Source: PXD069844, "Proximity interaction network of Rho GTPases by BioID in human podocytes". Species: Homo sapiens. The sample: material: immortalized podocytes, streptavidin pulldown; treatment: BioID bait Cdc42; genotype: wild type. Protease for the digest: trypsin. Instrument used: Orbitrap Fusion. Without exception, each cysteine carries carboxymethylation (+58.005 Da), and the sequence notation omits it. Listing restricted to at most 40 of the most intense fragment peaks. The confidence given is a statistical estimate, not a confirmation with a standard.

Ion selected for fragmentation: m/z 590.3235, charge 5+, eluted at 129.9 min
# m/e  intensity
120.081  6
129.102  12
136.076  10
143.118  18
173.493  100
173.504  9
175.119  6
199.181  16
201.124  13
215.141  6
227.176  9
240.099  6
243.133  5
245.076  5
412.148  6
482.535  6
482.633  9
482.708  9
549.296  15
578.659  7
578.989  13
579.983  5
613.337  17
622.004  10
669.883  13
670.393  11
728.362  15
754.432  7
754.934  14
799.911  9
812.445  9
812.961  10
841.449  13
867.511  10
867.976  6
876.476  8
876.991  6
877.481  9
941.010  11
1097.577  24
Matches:
#1 LEVLTNLANETNIPTVLREFQTYIR (prob. 0.60)
#2 something else (prob. 0.40)
Observed mass: 2946.581 Da
Fragment annotation: imm(F) (120.081), imm(Y) (136.076), y1 (175.119), a2 (215.141), b2 (243.133), y9++ (613.337), b10 (1097.577)